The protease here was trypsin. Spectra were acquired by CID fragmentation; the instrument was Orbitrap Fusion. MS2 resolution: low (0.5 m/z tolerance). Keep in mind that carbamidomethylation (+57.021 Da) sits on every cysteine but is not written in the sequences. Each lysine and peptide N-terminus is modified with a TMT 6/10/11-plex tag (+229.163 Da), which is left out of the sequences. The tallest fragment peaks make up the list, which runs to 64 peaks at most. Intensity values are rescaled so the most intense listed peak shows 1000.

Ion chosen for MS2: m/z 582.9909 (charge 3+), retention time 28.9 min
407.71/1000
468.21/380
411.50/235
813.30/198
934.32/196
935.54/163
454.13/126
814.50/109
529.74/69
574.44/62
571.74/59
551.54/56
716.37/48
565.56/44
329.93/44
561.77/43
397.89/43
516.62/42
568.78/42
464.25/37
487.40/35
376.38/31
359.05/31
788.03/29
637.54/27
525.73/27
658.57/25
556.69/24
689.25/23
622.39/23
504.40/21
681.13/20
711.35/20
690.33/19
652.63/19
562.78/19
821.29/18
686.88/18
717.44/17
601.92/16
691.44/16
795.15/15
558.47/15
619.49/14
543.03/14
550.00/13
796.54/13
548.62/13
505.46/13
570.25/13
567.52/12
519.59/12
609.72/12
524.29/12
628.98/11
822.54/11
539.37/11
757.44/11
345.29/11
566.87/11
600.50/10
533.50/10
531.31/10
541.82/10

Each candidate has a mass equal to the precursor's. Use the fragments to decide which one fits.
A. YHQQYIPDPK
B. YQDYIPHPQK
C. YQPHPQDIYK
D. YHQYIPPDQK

Option D. Series b and y, matched ions: 6 for A, 4 for B, 5 for C and 17 for D.

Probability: 0.99
What each peak is:
407.71 → y(5)^2
468.21 → b(5)^2
411.50 → b(4)^2
813.30 → y(5)
934.32 → b(5)
716.37 → y(4)
376.38 → y(1)
622.39 → b(8)^2
504.40 → y(2)
717.44 → y(4) 13C